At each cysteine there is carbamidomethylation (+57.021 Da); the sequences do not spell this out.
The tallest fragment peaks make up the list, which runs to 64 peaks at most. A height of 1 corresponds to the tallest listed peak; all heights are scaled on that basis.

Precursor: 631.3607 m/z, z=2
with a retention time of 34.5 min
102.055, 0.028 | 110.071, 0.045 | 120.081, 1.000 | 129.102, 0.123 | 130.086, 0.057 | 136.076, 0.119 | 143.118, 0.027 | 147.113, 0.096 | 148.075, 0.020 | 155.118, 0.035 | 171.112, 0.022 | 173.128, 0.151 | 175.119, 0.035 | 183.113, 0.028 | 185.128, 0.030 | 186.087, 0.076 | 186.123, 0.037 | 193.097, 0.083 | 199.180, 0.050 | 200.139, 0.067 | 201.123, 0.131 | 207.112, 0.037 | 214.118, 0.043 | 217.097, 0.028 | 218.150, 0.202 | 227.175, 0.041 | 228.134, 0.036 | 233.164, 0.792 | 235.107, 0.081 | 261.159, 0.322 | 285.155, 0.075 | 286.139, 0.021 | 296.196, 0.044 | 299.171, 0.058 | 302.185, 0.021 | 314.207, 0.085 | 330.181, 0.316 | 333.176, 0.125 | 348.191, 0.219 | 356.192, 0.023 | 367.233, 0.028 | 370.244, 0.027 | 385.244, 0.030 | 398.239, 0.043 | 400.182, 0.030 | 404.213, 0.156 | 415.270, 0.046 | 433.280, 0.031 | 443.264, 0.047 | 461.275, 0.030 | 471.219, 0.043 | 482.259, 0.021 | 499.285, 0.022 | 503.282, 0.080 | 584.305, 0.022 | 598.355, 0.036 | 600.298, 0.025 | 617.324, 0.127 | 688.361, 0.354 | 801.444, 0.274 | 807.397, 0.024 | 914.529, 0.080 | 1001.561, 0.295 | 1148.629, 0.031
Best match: IFSLLANVADAK (prob. 90%) / LFSLLANVADAK (prob. 10%)
I/L variants: identical fragment masses.
Mods: none; Monoisotopic mass: 1260.7078 Da; Precursor mass error: -0.7 ppm; Backbone bonds with an ion: 11 of 11; Precursor neutral mass: 1260.707 Da; Residues the ladder does not order: none
Annotation for the first candidate: 147.113 is y1, 218.150 is y2, 333.176 is y3, 404.213 is y4, 503.282 is y5, 617.324 is y6, 688.361 is y7, 801.444 is y8, 914.529 is y9, 1001.561 is y10, 1148.629 is y11, 261.159 is b2, 348.191 is b3, 461.275 is b4, 129.102 is y1-18, 130.086 is y1-17, 200.139 is y2-18, 201.123 is y2-17, 600.298 is y6-17, 330.181 is b3-18, 443.264 is b4-18, 233.164 is a2, 433.280 is a4, 143.118 is int(VA-28), 171.112 is int(VA), 185.128 is int(LA), 186.087 is int(AN), 186.123 is int(NV-28), 199.180 is int(LL-28), 207.112 is int(FS-28), 214.118 is int(NV), 217.097 is int(FS-18), 227.175 is int(LL), 235.107 is int(FS), 285.155 is int(ANV), 286.139 is int(VAD), 296.196 is int(SLL-18), 299.171 is int(LAN), 314.207 is int(SLL), 356.192 is int(ANVA), 385.244 is int(SLLA), 398.239 is int(LANV), 400.182 is int(NVAD), 120.081 is F immonium

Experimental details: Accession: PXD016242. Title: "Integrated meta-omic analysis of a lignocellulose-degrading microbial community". Sample details: organism: SEM1b microbial consortium (Ruminiclostridium thermocellum, Coprothermobacter proteolyticus, Methanothermobacter thermautotrophicus and others); material: cells from culture; medium: spruce cellulose medium; time: 18 h. For digestion, trypsin was used. Acquisition: HCD on Q Exactive.